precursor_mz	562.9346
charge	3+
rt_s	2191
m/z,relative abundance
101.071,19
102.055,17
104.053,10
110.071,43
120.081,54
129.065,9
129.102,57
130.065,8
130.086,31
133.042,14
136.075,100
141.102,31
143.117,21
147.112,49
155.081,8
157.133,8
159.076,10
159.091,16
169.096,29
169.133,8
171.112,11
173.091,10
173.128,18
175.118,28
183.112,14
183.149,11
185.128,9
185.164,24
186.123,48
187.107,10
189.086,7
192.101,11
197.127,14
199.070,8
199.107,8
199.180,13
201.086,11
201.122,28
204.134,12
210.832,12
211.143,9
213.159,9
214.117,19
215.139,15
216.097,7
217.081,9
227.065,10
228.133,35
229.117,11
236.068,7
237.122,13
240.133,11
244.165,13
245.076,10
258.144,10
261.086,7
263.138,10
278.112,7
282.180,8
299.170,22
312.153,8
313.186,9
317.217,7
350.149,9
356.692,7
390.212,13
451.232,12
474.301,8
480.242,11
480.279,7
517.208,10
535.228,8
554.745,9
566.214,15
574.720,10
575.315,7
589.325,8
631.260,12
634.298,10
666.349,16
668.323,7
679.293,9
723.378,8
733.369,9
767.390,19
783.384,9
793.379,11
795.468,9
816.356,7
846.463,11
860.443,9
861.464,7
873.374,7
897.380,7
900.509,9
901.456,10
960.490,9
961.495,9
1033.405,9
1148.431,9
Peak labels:
175.118 → y1
566.214 → y4
679.293 → y5
816.356 → y6
873.374 → y7
1033.405 → y8
517.208 → y8^2+
1148.431 → y9
574.720 → y9^2+
631.260 → y10^2+
214.117 → b2
313.186 → b3
186.123 → a2
110.071 → Imm-H
133.042 → Imm-C(cam)
Top candidate: NVVILDC(cam)GHIC(cam)AC(cam)R, high
PTMs: carbamidomethylation on C7, carbamidomethylation on C11 and carbamidomethylation on C13
Elemental formula: C68H115N23O21S3
Backbone bonds with an ion: 10 of 13
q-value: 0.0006
Protein: RING-type E3 ubiquitin transferase (LOC116307476, A0A6P8J6U5)
Neutral mass: 1685.782 Da
Order taken from the database: N1-V2, C11-C13

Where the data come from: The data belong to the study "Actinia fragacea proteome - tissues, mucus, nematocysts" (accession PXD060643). The biological material was derived from Actinia fragacea. Recorded for this sample: extract: SDT buffer protein extract, trypsin digest. Cleaved with trypsin. MS used: Q Exactive HF.